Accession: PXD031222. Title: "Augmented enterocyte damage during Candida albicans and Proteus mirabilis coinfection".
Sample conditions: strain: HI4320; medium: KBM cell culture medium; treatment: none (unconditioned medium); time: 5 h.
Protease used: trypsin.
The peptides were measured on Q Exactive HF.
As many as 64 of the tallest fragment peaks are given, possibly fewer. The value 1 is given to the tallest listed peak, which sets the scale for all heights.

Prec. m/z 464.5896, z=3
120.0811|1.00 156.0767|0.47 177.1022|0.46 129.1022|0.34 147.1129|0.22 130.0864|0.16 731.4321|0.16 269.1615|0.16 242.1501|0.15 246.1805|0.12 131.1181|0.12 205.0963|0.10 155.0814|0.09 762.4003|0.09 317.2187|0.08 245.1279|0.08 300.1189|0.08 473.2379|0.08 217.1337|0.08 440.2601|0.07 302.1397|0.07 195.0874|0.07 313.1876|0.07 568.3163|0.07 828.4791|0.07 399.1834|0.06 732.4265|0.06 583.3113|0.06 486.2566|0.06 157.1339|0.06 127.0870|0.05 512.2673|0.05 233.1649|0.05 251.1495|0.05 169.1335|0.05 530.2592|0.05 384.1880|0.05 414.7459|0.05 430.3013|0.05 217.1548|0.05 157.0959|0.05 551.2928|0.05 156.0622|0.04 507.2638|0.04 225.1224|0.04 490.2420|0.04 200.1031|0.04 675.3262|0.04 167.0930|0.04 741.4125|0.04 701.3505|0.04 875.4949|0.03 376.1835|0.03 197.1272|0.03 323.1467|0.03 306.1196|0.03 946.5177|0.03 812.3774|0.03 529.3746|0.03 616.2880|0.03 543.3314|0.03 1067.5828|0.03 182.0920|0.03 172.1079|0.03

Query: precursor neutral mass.
1390.747 Da, the result of (m/z minus 1.00728) times 3.

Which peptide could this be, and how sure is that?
{"GFLQALGHQGHVK": "99%"}

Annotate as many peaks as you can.
147.1129 y(1)+, 246.1805 y(2)+, 440.2601 y(4)+, 568.3163 y(5)+, 762.4003 y(7)+, 946.5177 y(9)+, 205.0963 b(2)+, 129.1022 y(1)-H2O+, 130.0864 y(1)-NH3+, 551.2928 y(5)-NH3+, 177.1022 a(2)+, 242.1501 int(ALG), 313.1876 int(LQA), 323.1467 int(GHQ), 120.0811 immonium F
Probably mixed in: VPSDVLAVK (2+, m/z 464.28): 197.1272 b(2)+, 317.2187 y(3)+, 399.1834 b(4)+, 430.3013 y(4)+, 731.4321 y(7)+, 828.4791 y(8)+